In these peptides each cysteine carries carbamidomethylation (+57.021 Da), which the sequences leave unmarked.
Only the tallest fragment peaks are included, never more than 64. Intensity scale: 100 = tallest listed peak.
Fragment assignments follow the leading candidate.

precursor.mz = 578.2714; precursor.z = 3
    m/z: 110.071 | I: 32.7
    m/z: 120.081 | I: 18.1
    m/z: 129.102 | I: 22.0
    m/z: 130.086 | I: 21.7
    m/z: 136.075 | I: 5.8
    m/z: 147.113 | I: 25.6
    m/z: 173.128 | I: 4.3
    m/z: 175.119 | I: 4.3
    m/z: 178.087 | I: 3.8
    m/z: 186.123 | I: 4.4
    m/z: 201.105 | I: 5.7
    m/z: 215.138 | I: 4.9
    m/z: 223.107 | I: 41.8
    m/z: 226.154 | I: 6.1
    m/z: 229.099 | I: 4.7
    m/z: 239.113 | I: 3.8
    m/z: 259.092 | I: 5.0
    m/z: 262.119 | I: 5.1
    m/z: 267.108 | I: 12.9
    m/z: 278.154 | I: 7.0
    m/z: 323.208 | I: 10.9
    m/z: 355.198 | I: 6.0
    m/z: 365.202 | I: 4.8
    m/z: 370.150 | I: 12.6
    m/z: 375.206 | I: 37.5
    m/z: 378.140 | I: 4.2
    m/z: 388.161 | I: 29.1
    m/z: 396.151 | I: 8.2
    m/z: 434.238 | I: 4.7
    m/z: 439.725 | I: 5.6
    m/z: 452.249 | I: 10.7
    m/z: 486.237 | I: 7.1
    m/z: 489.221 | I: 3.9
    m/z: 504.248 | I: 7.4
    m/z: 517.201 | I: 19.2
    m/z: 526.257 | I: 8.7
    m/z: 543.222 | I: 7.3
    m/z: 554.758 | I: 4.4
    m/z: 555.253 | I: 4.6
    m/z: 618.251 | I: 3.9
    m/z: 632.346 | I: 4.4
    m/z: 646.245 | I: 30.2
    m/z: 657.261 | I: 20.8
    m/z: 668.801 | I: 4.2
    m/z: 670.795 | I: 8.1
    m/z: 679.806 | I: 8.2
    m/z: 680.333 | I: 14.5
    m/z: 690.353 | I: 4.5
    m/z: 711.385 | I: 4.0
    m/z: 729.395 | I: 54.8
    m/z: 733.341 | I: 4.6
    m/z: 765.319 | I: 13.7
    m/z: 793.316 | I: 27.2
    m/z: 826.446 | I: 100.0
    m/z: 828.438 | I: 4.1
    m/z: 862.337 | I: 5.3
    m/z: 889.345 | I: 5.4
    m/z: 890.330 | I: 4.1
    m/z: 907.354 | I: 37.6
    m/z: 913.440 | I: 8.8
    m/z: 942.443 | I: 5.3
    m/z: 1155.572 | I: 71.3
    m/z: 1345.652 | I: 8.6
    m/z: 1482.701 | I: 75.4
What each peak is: y1 +K at 147.113, y2 +M at 278.154, y3 +P at 375.206, y4 +E at 504.248, y5 +K at 632.346, y6 +P at 729.395, y6 2+ at 365.202, y7 +P at 826.446, y11 at 1345.652, y12 +H at 1482.701, b3 +SYH at 388.161, b4 +E at 517.201, b5 +E at 646.245, b6 +F at 793.316, b7 +N at 907.354, b11 2+ at 679.806, y1-H2O at 129.102, y1-NH3 at 130.086, y4-H2O at 486.237, y6-H2O at 711.385, y12-NH3 2+ at 733.341, b3-H2O at 370.150, b7-H2O at 889.345, b7-NH3 at 890.330, b11-H2O 2+ at 670.795, a2 at 223.107, a5 at 618.251, a6 at 765.319, int(PM-CO) at 201.105, int(PK) at 226.154, int(PM) at 229.099, int(HE-CO) at 239.113, int(EE) at 259.092, int(FN) at 262.119, int(HE) at 267.108, int(PPK) at 323.208, int(PKE) at 355.198, int(HEE-H2O) at 378.140, int(HEE) at 396.151, int(PPKE) at 452.249, int(HEEF) at 543.222, imm H at 110.071, imm F at 120.081, imm Y at 136.075
Possible peptides:
1) SYHEEFNPPKEPMK - 99%
Modifications: none | Calculated mass: 1731.7927 Da | Precursor mass error: -0.2 ppm | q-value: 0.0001

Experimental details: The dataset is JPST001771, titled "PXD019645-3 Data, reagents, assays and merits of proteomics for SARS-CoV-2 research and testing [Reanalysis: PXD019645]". Recorded for this sample: material: cells. The digesting enzyme was trypsin. The instrument used was Orbitrap Fusion Lumos.